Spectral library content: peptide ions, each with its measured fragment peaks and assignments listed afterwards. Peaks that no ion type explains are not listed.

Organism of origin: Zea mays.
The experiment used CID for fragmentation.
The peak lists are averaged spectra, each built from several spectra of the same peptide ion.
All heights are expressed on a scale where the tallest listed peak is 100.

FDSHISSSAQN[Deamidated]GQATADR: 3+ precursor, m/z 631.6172
361.178   4 <y3+>
457.694   10 <b9-H2O++>
462.222   31 <y4+>
481.213   10 <y9++>
530.729   11 <b10++>
533.259   43 <y5+>
588.245   5 <b11++>
600.269   18 <b5+>
625.599   7 <prec-H2O+++>
661.319   27 <y6+>
680.781   12 <b13++>
687.307   20 <b6+>
701.301   4 <y7-NH3+>
718.339   17 <y7+>
774.323   11 <b7+>
815.358   7 <y8-H2O+>
816.333   18 <y8-NH3+>
833.364   100 <y8+>
843.352   21 <b8-H2O+>
861.365   20 <b8+>
862.354   13 <b8+ 13C>
904.398   2 <a9+>
914.388   30 <b9-H2O+>
932.399   30 <b9+>
943.410   6 <y9-H2O+>
944.397   14 <y9-NH3+>
961.423   6 <y9+>
1060.457   13 <b10+>
1061.453   14 <b10+ 13C>
1232.495   8 <b12+>
Match probability: 99%

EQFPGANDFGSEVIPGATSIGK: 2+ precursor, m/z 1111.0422
404.243   3 <y4+>
405.171   5 <b3+>
505.289   6 <y5+>
630.278   6 <b6+>
633.347   4 <y7+>
730.399   100 <y8+>
744.319   4 <b7+>
843.481   15 <y9+>
859.345   4 <b8+>
908.946   35 <y19++>
909.446   44 <y19++ 13C>
942.549   4 <y10+>
982.478   13 <y20++>
988.405   3 <b9-H2O+>
1006.413   3 <b9+>
1071.590   3 <y11+>
1102.020   4 <prec-H2O++>
1102.519   8 <prec-NH3++>
1215.644   4 <y13+>
1491.659   6 <b14+>
Match probability: 99%

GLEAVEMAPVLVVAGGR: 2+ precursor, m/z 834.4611
371.186   17 <b4+>
442.262   11 <a5+>
459.263   7 <y5+>
470.253   25 <b5+>
558.329   7 <y6+>
571.304   5 <a6+>
599.297   16 <b6+>
671.408   5 <y7+>
702.336   6 <a7+>
730.335   16 <b7+>
749.402   3 <y15++>
773.373   5 <a8+>
801.371   44 <b8+>
867.531   100 <y9+>
938.566   35 <y10+>
1069.610   23 <y11+>
1198.651   24 <y12+>
1297.714   6 <y13+>
Match probability: 99%